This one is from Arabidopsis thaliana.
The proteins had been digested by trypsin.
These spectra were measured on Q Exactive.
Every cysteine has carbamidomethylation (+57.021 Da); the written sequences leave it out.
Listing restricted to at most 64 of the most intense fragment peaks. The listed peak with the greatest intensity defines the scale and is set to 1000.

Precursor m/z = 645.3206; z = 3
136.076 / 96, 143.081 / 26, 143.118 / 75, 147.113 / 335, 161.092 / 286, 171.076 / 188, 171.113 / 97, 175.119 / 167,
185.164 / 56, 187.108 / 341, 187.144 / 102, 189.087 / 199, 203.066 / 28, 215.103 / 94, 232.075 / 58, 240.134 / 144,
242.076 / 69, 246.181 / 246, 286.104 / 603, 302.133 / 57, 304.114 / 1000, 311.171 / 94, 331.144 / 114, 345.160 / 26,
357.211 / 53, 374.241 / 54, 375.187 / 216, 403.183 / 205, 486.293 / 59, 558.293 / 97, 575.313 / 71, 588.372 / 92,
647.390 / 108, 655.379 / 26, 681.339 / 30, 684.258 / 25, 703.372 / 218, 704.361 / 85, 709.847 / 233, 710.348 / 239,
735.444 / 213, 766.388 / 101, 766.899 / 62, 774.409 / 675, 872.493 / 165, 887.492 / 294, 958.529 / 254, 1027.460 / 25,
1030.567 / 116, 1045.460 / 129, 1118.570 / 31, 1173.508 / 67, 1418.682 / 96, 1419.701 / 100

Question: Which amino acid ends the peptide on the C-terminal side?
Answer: It is lysine (K).

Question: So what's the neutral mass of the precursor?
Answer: Taking the proton mass 1.00728 off the m/z and then multiplying by 3 gives 1932.940 Da.

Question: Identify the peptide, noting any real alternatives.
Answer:
1. TSDVIGSDEGTHFTLQVK (99%)

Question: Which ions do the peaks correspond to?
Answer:
147.113 y1
246.181 y2
374.241 y3
588.372 y5
735.444 y6
872.493 y7
1030.567 y9
681.339 y12²⁺
1418.682 y13
709.847 y13²⁺
766.388 y14²⁺
189.087 b2
304.114 b3
403.183 b4
357.211 y3-NH3
171.076 b2-H2O
286.104 b3-H2O
161.092 a2
375.187 a4
143.118 int. IG-CO
171.113 int. IG
187.108 int. DV-CO
203.066 int. SD
215.103 int. DV
302.133 int. SDV
710.348 y13²⁺ isotope